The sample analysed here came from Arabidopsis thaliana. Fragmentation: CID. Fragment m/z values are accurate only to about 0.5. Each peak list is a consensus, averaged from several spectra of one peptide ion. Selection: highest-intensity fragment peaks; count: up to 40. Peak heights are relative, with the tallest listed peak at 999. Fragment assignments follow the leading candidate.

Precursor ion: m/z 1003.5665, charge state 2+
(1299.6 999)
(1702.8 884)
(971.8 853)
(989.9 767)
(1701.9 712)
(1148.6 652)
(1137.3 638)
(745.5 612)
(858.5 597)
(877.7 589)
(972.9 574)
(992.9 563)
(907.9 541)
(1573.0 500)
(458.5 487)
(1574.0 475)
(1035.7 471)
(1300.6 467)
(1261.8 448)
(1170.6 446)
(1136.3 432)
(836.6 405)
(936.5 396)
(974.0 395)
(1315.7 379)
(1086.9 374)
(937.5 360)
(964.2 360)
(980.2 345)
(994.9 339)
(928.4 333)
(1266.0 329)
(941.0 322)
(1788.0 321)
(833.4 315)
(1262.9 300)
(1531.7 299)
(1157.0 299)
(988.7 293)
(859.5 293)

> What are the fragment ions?
458.5 y4
745.5 y7
858.5 y8
971.8 y9
1299.6 y12
1573.0 y14
936.5 b5
1035.7 b6
1148.6 b7
1261.8 b8
1531.7 b11-NH3
994.9 p-H2O++
859.5 y8 iso1
972.9 y9 iso1
1262.9 b8 iso1
1300.6 y12 iso1
1574.0 y14 iso1

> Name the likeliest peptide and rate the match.
- [iTRAQ8plex]-EC[Carbamidomethyl]LTQVLIATDVIAR - confident

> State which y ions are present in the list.
y4, y7, y8, y9, y12 and y14.